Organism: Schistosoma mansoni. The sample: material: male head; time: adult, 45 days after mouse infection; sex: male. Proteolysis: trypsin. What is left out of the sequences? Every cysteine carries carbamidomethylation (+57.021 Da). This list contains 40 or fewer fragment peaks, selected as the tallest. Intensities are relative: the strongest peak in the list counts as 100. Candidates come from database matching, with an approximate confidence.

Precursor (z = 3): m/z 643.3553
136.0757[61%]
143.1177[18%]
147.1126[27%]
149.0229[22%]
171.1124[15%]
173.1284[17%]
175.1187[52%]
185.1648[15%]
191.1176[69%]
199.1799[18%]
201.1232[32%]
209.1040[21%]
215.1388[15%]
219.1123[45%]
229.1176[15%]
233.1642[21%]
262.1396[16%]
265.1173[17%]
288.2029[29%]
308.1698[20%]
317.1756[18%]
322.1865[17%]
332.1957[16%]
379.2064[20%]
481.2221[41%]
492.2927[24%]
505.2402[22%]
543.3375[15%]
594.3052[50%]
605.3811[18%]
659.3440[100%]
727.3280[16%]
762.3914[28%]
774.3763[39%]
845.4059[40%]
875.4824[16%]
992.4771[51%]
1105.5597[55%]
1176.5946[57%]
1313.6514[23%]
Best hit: AFILGLHALFADGGQELR (probable, 90%)
Precursor mass error: +6.5 ppm
Intensity explained: 57%
Backbone bonds with an ion: 11 of 17
Observed mass: 1927.044 Da
Fragment matches:
136.0757[61%] = none
143.1177[18%] = internal LG-28
147.1126[27%] = none
149.0229[22%] = none
171.1124[15%] = internal LG
173.1284[17%] = none
175.1187[52%] = y_1
185.1648[15%] = none
191.1176[69%] = a_2
199.1799[18%] = none
201.1232[32%] = none
209.1040[21%] = internal HA
215.1388[15%] = none
219.1123[45%] = b_2
229.1176[15%] = none
233.1642[21%] = none
262.1396[16%] = none
265.1173[17%] = none
288.2029[29%] = y_2
308.1698[20%] = internal GLH
317.1756[18%] = none
322.1865[17%] = internal LHA
332.1957[16%] = b_3
379.2064[20%] = internal GLHA
481.2221[41%] = none
492.2927[24%] = none
505.2402[22%] = none
543.3375[15%] = none
594.3052[50%] = none
605.3811[18%] = none
659.3440[100%] = y_6
727.3280[16%] = none
762.3914[28%] = none
774.3763[39%] = y_7
845.4059[40%] = y_8
875.4824[16%] = none
992.4771[51%] = y_9
1105.5597[55%] = y_10
1176.5946[57%] = y_11
1313.6514[23%] = y_12